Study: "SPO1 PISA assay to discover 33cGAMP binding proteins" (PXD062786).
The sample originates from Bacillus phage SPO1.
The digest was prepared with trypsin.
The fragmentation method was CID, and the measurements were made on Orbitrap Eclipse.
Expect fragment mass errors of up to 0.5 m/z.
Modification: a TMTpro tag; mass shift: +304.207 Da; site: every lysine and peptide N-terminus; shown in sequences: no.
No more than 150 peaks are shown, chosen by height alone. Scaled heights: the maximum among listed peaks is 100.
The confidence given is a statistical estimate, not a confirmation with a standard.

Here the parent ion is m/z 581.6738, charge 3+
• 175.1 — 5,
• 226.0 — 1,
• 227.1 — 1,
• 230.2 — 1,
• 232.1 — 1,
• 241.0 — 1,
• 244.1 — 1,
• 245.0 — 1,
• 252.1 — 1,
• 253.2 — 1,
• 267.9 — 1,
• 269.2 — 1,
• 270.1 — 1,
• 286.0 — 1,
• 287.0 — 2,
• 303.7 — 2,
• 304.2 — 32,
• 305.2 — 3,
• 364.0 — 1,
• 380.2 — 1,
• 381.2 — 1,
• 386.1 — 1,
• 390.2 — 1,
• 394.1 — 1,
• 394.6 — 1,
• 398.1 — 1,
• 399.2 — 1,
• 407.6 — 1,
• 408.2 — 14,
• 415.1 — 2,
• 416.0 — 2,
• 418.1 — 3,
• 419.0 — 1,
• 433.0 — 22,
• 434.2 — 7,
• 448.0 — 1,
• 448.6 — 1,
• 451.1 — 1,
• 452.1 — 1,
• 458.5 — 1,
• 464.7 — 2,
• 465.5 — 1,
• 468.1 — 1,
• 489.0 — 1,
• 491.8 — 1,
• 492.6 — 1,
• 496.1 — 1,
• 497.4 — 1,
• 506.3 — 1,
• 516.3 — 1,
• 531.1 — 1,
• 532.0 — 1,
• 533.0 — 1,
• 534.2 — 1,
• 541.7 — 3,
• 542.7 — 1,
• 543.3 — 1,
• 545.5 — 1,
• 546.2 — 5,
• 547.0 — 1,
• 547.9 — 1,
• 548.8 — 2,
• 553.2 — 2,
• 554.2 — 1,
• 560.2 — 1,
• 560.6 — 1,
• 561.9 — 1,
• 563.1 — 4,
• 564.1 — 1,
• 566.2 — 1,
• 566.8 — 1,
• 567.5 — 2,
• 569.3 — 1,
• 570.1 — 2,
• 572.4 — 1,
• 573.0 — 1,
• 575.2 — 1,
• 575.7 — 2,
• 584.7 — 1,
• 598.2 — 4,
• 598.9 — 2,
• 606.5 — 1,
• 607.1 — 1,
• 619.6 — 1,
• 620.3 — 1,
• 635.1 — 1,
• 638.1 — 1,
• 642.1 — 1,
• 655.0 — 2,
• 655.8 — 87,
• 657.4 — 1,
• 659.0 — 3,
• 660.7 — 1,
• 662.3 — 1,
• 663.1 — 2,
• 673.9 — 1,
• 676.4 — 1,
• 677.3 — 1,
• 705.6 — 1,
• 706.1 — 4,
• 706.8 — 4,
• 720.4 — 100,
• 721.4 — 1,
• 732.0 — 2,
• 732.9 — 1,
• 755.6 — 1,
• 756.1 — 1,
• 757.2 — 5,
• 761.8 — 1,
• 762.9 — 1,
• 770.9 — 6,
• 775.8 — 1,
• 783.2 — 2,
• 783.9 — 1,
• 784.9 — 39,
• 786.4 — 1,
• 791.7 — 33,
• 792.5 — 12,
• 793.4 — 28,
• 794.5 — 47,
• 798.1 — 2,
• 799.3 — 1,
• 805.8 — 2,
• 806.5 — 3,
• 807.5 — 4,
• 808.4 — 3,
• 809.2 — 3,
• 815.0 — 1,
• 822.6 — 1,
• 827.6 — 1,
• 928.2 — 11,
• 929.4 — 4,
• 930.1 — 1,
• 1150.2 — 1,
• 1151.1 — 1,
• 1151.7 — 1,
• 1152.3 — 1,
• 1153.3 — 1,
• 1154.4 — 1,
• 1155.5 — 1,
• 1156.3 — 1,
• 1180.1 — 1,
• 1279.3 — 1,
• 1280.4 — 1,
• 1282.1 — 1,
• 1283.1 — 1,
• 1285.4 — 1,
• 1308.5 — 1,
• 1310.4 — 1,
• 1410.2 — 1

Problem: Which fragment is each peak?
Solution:
175.1	y1 +R
304.2	y2 +E
433.0	y3 +E
928.2	y8
418.1	b1 +I
546.2	b2 +Q
408.2	b4++ +LR
541.7	b7++ +PVA
598.2	b8++ +I
655.8	b9++ +D
720.4	b10++ +E
784.9	b11++ +E
415.1	y3-H2O
419.0	b1 M+1
434.2	y3 M+1
547.0	b2 M+1
929.4	y8 M+1

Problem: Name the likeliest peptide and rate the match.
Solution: IQLRPVAIDEER
ID confidence: confident, 99%

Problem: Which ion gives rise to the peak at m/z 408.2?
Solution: The ion b4++ accounts for m/z 408.2: the first 4 residues (IQLR), charge 2+.

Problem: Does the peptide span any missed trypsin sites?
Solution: No missed sites.